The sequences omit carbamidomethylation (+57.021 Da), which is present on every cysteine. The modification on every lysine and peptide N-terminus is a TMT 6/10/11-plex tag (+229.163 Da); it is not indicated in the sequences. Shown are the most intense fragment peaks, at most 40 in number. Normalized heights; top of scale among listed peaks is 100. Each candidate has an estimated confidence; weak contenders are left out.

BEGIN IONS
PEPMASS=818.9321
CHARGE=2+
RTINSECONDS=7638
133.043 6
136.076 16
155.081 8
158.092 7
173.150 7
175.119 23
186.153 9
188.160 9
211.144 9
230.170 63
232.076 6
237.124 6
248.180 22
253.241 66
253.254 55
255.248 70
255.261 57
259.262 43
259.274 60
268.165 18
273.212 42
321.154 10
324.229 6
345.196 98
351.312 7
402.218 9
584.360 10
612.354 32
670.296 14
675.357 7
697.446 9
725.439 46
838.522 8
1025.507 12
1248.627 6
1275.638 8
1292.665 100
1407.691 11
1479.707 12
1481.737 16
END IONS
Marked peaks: 175.119 y1, 670.296 y5, 1025.507 y8, 1292.665 y11, 345.196 b1, 402.218 b2, 612.354 b4, 725.439 b5, 838.522 b6, 158.092 y1-NH3, 321.154 y2-NH3, 1275.638 y11-NH3, 584.360 a4, 697.446 a5, 268.165 int(GPL), 324.229 int(PLL), 133.043 C(cam) immonium, 136.076 Y immonium, 230.170 whole tag
Proposed peptides:
  N(deam)GPLLIECATYR: 99%
PTMs: deamidation on N1 | Chemical formula: C69[13C]4H118N17[15N]O22S | Matched intensity: 48% | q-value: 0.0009

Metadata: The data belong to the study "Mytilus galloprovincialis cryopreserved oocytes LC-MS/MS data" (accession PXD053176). In terms of species, the sample is from Mytilus galloprovincialis. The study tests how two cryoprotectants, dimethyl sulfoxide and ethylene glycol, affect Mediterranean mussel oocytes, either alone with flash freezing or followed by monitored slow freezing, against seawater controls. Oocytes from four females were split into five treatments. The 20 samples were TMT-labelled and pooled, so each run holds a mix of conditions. The sample: material: oocytes; multiplexed conditions: seawater control, DMSO 1.5 M, ethylene glycol 1.5 M, each cryoprotectant with flash freezing or monitored slow freezing; fraction: 3. Cleaved with trypsin. What were the spectra measured on? LTQ Orbitrap Elite.